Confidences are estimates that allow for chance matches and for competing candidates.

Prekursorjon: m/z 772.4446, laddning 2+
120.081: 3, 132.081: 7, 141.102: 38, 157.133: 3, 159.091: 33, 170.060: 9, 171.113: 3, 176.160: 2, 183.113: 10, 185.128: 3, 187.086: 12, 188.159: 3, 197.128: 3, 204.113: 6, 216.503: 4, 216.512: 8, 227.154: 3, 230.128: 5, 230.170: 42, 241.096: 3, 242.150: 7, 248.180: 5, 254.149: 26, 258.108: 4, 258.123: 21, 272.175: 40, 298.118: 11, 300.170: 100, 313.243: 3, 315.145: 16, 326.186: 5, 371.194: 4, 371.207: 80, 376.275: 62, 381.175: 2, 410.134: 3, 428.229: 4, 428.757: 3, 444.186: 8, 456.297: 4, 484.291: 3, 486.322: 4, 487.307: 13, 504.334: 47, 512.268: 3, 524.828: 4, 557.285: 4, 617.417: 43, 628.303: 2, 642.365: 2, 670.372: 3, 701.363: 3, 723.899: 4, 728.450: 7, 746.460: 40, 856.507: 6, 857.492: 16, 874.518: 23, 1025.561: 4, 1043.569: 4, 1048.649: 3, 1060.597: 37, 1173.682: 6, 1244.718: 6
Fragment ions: 300.17 b2, 371.21 b3, 376.28 y1, 504.33 y2, 617.42 y3, 230.17 intact tag, 272.18 a2, 746.46 y4, 1060.60 y6, 159.09 immonium W, 874.52 y5, 258.12 internal WA, 857.49 y5-NH3, 315.15 internal WQ, 487.31 y2-NH3, 444.19 internal WQE, 242.15 internal LQ, 728.45 y4-H2O, 1244.72 y8, 1173.68 y7, 856.51 y5-H2O, 230.13 internal WA-CO, 258.11 internal QE, 456.30 a4, 486.32 y2-H2O, 557.29 internal WAIW, 428.23 internal IWQ, 1043.57 y6-NH3, 371.19 internal QEL, 670.37 b5, 484.29 b4, 428.76 y5-H2O++, 157.13 internal AI-CO, 185.13 internal AI
Proposed peptide: IWAIWQELQK[TMT6plex]
Conf.: 0.99
Mods: a TMT 6/10/11-plex tag on K10 | Molecular formula: C72[13C]4H115N16[15N]O17 | Matched intensity: 79% | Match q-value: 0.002 | Protein match: Hemocyanin type 1 (A0A7R6RYX0) | Position in protein: 1903-1912 | Observed mass: 1542.875 Da

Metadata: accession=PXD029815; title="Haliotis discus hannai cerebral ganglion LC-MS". The sample was sourced from Haliotis discus hannai. Experimental condition: run type: fraction series; material: cerebral ganglion; time of day: 00:00 (group D) and 12:00 (group L) mixed in TMT set. Peptides were generated by digestion with trypsin. Acquired on LTQ FT with HCD.